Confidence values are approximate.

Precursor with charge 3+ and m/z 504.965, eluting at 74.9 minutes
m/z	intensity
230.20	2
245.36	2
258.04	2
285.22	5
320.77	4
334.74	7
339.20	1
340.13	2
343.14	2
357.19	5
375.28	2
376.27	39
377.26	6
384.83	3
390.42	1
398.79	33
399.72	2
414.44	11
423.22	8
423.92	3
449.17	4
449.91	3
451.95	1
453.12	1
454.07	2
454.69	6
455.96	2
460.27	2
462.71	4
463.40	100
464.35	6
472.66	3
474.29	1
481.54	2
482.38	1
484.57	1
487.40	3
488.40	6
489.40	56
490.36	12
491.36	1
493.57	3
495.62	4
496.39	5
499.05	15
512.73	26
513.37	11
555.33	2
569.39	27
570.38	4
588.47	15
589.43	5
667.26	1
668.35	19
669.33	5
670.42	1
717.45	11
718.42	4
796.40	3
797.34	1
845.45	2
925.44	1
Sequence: [+229.1629]-SHDVQEVLK[+229.1629]
Probability correct: 99%
Competing matches: n/a
Modified residues: a TMT 6/10/11-plex tag on the N-terminus and a TMT 6/10/11-plex tag on K9
Monoisotopic mass: 1511.8713 Da
Cleavages seen: 6 of 8
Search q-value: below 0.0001
Organism: Homo sapiens
Annotation: b3++ 285.22; b4++ 334.74; y1 376.27; y1 iso1 377.26; b5++ 398.79; y5-H2O++ 414.44; y5++ 423.22; b6++ 463.40; y2 489.40; y2 iso1 490.36; parent-H2O+++ 499.05; b7++ 512.73; b3 or b8++ 569.39; y3 588.47; y3 iso1 589.43; b4 668.35; b4 iso1 669.33; y4 717.45; y4 iso1 718.42; b5 796.40; b5 iso1 797.34; b6 925.44

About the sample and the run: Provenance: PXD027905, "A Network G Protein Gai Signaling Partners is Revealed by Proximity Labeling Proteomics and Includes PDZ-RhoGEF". The sample under study is from Homo sapiens. The proteins had been digested by trypsin. The mass spectrometer used was Orbitrap Fusion, with CID as the fragmentation method. Fragments were measured at unit resolution, so match them within 0.5 m/z.